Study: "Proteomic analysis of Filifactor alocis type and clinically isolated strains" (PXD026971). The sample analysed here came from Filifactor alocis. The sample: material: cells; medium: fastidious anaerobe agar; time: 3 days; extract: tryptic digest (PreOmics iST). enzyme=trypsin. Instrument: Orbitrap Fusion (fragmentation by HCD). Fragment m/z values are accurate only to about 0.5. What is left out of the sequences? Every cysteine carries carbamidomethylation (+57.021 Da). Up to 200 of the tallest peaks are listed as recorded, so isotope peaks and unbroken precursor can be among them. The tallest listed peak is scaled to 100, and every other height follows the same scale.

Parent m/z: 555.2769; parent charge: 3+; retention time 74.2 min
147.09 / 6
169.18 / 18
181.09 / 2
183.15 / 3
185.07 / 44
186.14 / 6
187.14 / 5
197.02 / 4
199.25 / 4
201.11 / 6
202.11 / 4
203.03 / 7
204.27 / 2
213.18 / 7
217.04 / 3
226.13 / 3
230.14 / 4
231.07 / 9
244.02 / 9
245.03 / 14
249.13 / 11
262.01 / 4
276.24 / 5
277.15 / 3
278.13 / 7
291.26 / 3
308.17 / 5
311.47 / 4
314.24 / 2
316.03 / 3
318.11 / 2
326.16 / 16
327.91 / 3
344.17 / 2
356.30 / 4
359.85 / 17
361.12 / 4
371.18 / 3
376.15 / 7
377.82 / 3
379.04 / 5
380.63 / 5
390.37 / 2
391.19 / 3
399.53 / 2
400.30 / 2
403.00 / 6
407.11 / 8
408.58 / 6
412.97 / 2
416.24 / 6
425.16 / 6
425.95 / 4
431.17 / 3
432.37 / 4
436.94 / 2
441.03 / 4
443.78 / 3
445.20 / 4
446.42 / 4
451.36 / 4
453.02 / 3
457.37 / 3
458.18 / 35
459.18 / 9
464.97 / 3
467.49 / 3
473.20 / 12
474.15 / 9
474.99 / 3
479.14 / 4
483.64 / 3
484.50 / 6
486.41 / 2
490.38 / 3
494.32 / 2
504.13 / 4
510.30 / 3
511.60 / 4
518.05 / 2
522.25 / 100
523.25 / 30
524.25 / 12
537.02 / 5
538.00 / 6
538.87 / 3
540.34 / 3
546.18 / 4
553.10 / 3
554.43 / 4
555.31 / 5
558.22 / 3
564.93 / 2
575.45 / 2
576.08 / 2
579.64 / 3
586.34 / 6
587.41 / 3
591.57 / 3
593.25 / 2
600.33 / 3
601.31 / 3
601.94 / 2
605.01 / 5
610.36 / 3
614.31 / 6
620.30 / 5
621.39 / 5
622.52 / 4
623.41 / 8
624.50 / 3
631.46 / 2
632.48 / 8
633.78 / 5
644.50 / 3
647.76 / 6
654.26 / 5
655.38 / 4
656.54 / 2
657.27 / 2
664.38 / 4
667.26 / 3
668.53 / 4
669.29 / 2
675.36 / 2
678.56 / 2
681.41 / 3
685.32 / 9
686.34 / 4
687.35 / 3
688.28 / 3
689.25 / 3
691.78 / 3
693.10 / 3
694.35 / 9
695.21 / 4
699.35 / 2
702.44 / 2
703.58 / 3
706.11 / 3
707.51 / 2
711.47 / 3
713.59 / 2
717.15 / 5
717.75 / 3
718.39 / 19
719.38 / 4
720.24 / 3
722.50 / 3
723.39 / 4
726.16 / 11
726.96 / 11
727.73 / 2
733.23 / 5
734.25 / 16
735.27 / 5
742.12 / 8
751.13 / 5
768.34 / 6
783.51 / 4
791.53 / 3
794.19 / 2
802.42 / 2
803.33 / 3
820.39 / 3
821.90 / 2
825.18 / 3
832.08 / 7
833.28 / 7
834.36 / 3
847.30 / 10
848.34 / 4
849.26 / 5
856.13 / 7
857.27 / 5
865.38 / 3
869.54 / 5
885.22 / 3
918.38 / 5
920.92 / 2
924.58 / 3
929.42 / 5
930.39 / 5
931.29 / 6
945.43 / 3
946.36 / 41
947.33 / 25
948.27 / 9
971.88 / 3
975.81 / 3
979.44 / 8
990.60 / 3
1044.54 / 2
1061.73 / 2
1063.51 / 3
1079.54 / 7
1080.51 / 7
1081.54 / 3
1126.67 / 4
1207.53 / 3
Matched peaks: 147.09 y1+, 185.07 a2+, 278.13 y2+, 359.85 y6++, 407.11 y3-H2O+, 425.16 y3+, 522.25 y4+, 523.25 y4+ M+1, 632.48 y10++, 685.32 b6+, 686.34 b6+ M+1, 718.39 y6+, 719.38 y6+ M+1, 726.16 y12++, 946.36 b8+, 947.33 b8+ M+1, 979.44 y8+
Proposed peptides:
1. VIGMHFFNPVPM(+15.99)MK [0.75]
2. VIGMHFFNPVPMM(+15.99)K [0.20]
The site of the modification is ambiguous.
Protein match: 3-hydroxybutyryl-CoA dehydrogenase (HMPREF0389_00746, D6GPX3)
Taxon: Filifactor alocis
Measured neutral mass: 1662.809 Da